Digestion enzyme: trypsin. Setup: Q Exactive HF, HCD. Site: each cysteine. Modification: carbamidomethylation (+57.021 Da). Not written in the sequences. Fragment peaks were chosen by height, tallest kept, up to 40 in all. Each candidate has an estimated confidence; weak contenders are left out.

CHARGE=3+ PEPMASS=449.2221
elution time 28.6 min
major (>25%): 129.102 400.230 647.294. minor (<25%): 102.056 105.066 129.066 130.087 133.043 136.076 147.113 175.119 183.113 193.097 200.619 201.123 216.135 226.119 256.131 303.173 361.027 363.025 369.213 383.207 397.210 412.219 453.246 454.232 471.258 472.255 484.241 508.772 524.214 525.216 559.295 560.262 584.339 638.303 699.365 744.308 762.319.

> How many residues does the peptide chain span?
The peptide has 12 residues.

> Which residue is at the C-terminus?
R (arginine).

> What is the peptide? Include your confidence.
SKSPALDSCPQR
Confidence: confident, 99%

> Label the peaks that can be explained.
175.119 (y1); 400.230 (y3); 200.619 (y3^2+); 560.262 (y4); 647.294 (y5); 762.319 (y6); 216.135 (b2); 471.258 (b5); 584.339 (b6); 699.365 (b7); 383.207 (y3-NH3); 744.308 (y6-H2O); 453.246 (b5-H2O); 454.232 (b5-NH3); 226.119 (PQ internal); 256.131 (SPA internal); 369.213 (SPAL internal); 397.210 (PALD internal); 484.241 (PALDS internal); 133.043 (imm C(cam))

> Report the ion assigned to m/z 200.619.
Identity of m/z 200.619: y3^2+ - the last 3 residues (PQR), charge 2+.

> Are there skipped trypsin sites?
Yes: after K2 (1 in all).

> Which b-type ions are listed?
b2, b5, b6 and b7.